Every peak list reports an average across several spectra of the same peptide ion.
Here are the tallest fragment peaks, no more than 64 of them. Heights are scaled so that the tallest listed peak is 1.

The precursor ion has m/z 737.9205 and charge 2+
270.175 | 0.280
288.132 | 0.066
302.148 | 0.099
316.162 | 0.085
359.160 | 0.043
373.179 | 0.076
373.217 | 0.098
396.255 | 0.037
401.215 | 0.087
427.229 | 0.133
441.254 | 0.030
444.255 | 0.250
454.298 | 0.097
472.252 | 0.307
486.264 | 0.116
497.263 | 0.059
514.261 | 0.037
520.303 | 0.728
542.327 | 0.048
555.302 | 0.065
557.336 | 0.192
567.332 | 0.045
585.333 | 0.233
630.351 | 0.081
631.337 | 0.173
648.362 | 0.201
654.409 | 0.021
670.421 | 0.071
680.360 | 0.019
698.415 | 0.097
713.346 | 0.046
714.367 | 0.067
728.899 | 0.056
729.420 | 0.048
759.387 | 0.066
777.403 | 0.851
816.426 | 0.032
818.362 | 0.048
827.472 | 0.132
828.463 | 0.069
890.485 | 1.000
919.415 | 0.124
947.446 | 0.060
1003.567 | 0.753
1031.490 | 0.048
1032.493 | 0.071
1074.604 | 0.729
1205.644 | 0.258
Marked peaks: y4 (520.30), y5 +Q (648.36), y6 +E (777.40), y7 +L (890.49), y8 +L (1003.57), y9 +A (1074.60), y10 +M (1205.64), b3 +LGV (270.18), b4 +M (401.22), b5 +A (472.25), b6 +L (585.33), b7 +L (698.42), y5-NH3 (631.34), y6-H2O (759.39), a4 (373.22), a5 (444.26), a6 (557.34), a7 (670.42), parent-H2O^2+ (728.90), GVM internal (288.13), VMA internal (302.15), MAL internal (316.16)
Proposed peptides:
1. LGVMALLEQPYIK (secure)
PTMs: none | Theoretical neutral mass: 1473.8265 Da | Residues the ladder does not order: L1-V3, P10-K13

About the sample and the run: Sample species: Zea mays. The fragments were produced by CID.